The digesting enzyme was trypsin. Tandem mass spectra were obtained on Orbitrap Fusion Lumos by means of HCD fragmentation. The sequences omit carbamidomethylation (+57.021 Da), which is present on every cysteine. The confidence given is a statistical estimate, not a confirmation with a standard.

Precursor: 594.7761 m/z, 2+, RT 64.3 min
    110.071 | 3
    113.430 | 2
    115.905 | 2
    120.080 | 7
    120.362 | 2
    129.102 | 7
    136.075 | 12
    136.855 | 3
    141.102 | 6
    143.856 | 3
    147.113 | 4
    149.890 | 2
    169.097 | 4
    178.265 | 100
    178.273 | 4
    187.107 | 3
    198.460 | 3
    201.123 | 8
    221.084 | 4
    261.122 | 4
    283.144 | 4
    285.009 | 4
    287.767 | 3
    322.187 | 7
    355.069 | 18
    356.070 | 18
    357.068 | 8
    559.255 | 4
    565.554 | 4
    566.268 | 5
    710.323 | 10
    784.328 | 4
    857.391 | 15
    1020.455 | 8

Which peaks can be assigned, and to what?
322.187 [y2+]; 710.323 [y5+]; 857.391 [y6+]; 1020.455 [y7+]; 559.255 [y8++]; 169.097 [b2+]; 141.102 [a2+]; 120.080 [imm(F)]; 136.075 [imm(Y)]

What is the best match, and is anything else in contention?
APYFWSDFR
Estimated probability: 99%
Could also be: none close

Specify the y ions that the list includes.
y2, y5, y6, y7 and y8.